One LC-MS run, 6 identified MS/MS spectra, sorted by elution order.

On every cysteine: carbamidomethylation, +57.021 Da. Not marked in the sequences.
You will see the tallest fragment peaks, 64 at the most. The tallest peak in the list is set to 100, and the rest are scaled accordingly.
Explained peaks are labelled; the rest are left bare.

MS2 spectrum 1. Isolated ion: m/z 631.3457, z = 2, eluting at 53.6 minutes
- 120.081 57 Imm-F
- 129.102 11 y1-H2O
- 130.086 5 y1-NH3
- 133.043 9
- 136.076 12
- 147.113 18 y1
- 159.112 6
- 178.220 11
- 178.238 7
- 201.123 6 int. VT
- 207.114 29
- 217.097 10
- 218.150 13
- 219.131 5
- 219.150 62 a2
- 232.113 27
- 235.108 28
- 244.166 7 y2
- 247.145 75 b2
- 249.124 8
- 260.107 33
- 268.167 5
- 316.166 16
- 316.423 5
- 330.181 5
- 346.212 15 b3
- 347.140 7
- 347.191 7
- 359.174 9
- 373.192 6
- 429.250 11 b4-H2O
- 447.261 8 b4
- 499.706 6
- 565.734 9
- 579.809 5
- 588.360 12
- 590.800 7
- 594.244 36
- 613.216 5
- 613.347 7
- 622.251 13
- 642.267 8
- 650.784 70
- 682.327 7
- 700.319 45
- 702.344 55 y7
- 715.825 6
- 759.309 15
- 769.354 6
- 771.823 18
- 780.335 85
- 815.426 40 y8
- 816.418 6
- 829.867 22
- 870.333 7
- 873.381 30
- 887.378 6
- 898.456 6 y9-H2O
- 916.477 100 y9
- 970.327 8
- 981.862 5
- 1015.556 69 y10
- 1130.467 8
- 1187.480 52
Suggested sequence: VFVTIADNASPK
Certainty: 0.99
Runners-up: none
Chemical formula: C57H92N14O18
Looks chimeric with: FSVCVLGDQQHCDEAK, 3+, precursor 631.61. Ions: y2 218.150, b2 235.108, y3 347.191, y5 622.251, y6 759.309, y10 1187.480

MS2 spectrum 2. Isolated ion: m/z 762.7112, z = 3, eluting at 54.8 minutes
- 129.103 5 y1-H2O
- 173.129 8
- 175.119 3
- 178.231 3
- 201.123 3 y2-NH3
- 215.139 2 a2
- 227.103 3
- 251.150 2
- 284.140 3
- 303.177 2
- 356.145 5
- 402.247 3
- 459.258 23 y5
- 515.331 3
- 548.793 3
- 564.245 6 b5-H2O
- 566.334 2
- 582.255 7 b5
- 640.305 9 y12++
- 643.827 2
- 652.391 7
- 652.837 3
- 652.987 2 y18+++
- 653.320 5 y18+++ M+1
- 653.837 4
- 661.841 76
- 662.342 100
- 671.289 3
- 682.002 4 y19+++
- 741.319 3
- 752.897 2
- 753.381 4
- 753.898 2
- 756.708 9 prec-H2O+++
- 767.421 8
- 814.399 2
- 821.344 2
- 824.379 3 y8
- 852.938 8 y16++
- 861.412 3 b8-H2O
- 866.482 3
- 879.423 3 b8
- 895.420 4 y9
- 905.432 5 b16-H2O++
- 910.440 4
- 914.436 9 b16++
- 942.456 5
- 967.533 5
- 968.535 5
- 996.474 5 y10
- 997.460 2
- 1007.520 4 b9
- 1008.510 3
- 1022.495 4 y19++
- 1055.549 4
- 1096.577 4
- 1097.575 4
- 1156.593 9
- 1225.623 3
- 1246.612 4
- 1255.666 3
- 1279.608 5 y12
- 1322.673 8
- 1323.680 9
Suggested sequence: EISHDPSLKPWTASYDPGSAK
Certainty: 0.90
Runners-up: none
Chemical formula: C102H152N26O34
Looks chimeric with: SLPEETVDHIVQR, 2+, precursor 761.90. Ions: y1 175.119, y2 303.177, y3 402.247, y4 515.331, y5 652.391, y6 767.421, y8 967.533, y9 1096.577, y10 1225.623, y11 1322.673

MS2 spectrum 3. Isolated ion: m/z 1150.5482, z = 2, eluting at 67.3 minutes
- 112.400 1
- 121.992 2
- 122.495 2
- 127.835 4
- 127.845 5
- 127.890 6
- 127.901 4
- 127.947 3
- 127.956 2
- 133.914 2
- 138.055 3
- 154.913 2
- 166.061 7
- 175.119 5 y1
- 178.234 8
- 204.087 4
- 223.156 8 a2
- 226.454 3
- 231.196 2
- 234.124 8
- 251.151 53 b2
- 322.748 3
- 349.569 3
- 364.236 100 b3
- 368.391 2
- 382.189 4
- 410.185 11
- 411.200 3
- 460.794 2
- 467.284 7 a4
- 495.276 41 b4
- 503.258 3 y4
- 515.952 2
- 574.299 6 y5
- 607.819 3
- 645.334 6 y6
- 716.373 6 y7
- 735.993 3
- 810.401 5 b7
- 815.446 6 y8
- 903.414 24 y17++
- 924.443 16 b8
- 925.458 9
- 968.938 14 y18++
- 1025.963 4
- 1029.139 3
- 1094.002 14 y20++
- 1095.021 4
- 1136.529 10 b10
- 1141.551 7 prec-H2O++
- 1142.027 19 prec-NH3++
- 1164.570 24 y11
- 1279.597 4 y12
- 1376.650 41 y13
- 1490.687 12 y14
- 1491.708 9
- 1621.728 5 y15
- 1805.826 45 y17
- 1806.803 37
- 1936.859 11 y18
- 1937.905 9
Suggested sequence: IHIMPSMNPDGYEVAAAAQER
Certainty: 0.99
Runners-up: none
Chemical formula: C98H154N28O32S2

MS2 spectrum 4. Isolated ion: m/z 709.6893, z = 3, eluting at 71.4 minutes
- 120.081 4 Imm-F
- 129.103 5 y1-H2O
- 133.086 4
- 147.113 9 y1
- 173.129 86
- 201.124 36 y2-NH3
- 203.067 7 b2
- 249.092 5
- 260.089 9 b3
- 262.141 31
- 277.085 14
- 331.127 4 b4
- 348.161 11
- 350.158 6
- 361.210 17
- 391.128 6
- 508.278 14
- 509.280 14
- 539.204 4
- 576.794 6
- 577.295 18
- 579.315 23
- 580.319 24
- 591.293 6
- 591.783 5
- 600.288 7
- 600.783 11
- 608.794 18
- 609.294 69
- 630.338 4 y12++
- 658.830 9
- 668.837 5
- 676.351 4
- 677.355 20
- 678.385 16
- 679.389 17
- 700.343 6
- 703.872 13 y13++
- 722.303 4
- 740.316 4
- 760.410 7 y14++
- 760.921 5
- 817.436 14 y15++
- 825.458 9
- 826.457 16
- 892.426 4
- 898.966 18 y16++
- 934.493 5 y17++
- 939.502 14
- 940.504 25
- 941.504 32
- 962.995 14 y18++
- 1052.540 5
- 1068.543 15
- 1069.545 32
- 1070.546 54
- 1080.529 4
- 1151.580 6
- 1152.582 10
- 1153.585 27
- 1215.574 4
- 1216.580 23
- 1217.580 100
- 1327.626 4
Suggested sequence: SDGAYNIFANDKESIGNLAK
Certainty: 0.90
Runners-up: none
Chemical formula: C92H143N25O33
Looks chimeric with: TVM[+15.9949]ENFVAFVDK, 2+, precursor 708.35. Ions: y2 262.141, b3 348.161, y3 361.210, y4 508.278, y5 579.315, y6 678.385, y7 825.458, y8 939.502, y9 1068.543, y10 1215.574

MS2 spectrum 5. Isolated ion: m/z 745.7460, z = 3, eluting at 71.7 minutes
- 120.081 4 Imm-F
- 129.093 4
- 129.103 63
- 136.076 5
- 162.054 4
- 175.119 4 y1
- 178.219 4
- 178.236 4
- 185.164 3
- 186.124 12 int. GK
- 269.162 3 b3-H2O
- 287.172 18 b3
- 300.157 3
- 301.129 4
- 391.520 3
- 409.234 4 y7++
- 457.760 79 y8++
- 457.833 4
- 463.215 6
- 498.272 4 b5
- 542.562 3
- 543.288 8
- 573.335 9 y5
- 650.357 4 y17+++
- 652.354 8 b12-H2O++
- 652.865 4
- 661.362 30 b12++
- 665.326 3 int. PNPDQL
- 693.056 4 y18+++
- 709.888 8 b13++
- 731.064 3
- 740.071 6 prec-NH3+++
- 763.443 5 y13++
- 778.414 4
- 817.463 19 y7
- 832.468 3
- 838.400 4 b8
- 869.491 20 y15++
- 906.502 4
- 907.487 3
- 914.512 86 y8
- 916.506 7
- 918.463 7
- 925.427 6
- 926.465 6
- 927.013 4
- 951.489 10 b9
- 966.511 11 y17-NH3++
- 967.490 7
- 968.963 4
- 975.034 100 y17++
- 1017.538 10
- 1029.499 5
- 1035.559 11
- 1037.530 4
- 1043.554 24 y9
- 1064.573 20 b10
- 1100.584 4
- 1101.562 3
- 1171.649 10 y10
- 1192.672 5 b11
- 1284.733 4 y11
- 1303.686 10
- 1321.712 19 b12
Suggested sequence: TGKPNPDQLLKEPPFPLSTR
Certainty: 0.99
Runners-up: none
Chemical formula: C101H163N27O30

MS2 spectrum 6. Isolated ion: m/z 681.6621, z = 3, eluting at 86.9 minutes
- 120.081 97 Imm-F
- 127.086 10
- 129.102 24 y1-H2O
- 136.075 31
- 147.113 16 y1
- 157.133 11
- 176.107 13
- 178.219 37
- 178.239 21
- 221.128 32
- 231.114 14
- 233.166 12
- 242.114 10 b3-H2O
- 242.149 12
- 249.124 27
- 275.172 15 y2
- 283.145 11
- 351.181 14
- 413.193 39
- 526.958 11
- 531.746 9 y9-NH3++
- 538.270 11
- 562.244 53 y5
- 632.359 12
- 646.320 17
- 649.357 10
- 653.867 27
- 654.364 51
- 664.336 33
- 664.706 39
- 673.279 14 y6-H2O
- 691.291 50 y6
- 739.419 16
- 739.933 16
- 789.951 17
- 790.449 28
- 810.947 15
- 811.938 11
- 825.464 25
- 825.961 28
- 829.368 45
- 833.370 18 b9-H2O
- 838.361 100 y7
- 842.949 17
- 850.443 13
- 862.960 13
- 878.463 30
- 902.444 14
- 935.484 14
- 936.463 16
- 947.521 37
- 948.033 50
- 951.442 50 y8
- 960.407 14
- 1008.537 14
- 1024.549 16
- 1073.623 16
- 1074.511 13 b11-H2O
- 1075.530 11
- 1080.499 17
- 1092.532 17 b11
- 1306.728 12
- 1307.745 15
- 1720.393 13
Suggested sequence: GTTGTQASFLQLFEGDDQK
Certainty: 0.90
Runners-up: none
Chemical formula: C88H135N23O33

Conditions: The peptides result from digestion with trypsin. The peptide ions were fragmented by HCD; the mass spectrometer was Orbitrap Fusion Lumos.